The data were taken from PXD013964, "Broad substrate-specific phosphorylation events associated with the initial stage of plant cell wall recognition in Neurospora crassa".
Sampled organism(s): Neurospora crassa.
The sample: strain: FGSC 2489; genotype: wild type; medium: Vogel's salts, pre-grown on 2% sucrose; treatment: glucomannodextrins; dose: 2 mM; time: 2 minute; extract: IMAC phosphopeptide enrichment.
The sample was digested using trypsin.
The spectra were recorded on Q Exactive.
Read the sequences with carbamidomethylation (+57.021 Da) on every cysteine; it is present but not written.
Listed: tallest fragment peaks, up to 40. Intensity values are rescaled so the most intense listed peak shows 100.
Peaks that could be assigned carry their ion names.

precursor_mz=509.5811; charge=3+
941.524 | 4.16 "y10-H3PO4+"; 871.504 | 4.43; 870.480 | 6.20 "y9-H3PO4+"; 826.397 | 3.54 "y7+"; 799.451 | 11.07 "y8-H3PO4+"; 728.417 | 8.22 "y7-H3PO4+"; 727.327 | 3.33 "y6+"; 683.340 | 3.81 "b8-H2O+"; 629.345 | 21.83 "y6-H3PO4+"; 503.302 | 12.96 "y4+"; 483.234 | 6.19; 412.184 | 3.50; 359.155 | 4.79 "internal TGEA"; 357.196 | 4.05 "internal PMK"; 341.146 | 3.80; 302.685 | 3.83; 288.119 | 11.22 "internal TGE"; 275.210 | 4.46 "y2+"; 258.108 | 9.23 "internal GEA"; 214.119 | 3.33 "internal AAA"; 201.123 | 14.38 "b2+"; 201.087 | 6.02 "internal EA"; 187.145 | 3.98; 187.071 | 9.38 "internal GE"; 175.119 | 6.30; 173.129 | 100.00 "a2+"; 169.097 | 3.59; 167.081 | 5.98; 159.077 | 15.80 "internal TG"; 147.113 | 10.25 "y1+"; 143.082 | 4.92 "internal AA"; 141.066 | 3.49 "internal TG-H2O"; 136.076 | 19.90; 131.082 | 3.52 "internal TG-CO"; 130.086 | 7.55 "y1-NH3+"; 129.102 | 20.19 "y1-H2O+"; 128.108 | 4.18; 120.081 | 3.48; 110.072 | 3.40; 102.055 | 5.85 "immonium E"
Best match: SLTGEAAAVGS(ph)PMKK [secure, 99%]
Chemical formula: C61H108N17O24PS | Theoretical neutral mass: 1525.7211 Da | Precursor error: +0.2 ppm | Explained intensity: 81% | Bond coverage: 6 of 14 | Protein match: DUF7918 domain-containing protein (NCU04761, Q7S692) | Order taken from the database: S1-L2, T3-A8, G10-S11, P12-M13